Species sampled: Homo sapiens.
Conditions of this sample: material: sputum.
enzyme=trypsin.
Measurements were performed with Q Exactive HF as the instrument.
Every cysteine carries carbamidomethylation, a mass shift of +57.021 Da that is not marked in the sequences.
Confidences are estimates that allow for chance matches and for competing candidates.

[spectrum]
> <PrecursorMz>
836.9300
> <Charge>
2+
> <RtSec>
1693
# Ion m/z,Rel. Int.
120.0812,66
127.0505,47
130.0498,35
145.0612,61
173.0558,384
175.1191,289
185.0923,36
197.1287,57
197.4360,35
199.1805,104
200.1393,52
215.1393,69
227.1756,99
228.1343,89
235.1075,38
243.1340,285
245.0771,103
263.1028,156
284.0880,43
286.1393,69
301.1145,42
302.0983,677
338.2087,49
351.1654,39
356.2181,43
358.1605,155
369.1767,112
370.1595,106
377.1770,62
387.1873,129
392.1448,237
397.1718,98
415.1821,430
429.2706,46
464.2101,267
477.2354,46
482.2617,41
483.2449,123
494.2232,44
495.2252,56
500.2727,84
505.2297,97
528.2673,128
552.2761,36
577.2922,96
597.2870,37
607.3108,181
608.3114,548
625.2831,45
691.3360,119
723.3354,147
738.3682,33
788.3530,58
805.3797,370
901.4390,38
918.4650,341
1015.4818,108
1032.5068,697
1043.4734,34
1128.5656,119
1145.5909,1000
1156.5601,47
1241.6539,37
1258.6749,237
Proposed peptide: GDQ[+0.9840]LILNLNNISSDR [very high, 99%]
Mass error: +1.6 ppm
Bonds covered: 12 of 14
Taxon: Homo sapiens
Measured neutral mass: 1671.845 Da
Stretches of unproven order: G1-D2, S13-D14
Explained peaks: 175.12 y(1) | 377.18 y(3) | 464.21 y(4) | 577.29 y(5) | 691.34 y(6) | 805.38 y(7) | 918.47 y(8) | 1032.51 y(9) | 1145.59 y(10) | 1258.67 y(11) | 173.06 b(2) | 302.10 b(3) | 415.18 b(4) | 528.27 b(5) | 788.35 y(7)-NH3 | 901.44 y(8)-NH3 | 1015.48 y(9)-NH3 | 1128.57 y(10)-NH3 | 1241.65 y(11)-NH3 | 284.09 b(3)-H2O | 397.17 b(4)-H2O | 738.37 b(7)-NH3 | 145.06 a(2) | 387.19 a(4) | 500.27 a(5) | 199.18 int. LI-CO | 200.14 int. LN-CO | 215.14 int. Q[+0.9840]L-CO | 227.18 int. LI | 228.13 int. LN | 243.13 int. Q[+0.9840]L | 245.08 int. DQ[+0.9840] | 356.22 int. Q[+0.9840]LI | 358.16 int. DQ[+0.9840]L